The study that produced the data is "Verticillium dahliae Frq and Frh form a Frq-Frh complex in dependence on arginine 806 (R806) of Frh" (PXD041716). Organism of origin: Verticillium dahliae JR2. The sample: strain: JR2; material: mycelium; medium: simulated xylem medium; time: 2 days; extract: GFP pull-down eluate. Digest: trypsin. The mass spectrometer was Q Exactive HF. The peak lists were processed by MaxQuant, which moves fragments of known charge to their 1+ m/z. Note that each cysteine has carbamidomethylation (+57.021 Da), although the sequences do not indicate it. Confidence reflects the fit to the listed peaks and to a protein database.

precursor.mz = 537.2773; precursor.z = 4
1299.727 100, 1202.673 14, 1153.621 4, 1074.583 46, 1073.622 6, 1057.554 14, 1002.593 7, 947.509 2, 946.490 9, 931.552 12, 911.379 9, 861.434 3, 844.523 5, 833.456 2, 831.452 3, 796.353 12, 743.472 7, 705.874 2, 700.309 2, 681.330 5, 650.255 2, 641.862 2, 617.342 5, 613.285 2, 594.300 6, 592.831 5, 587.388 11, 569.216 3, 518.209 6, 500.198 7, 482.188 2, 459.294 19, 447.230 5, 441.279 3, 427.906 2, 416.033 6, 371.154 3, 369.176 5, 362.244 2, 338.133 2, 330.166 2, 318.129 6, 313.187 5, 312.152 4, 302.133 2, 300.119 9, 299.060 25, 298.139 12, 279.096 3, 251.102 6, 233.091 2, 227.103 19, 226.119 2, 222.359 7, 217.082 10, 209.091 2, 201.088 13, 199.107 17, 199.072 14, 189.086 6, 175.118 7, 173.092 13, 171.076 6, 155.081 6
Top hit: AETSELSEPEAASTGVKPSKK
Probability: 0.99
Mods: none
Bonds covered: 13 of 20
Observed mass: 2145.080 Da
Annotation:
362.244,y3
459.294,y4
587.388,y5
743.472,y7
844.523,y8
931.552,y9
1002.593,y10
1073.622,y11
1202.673,y12
1299.727,y13
201.088,b2
302.133,b3
518.209,b5
441.279,y4-H2O
592.831,y12-H2O^2
641.862,y13-NH3^2
705.874,y14-H2O^2
371.154,b4-H2O
500.198,b5-H2O
613.285,b6-H2O
700.309,b7-H2O
173.092,a2
171.076,internal TS-H2O
189.086,internal TS
199.072,internal SE-H2O
199.107,internal EP-CO
209.091,internal EP-H2O
217.082,internal SE
227.103,internal EP
298.139,internal PEA
300.119,internal ETS-H2O
313.187,internal KPS
318.129,internal ETS
330.166,internal SEL
369.176,internal PEAA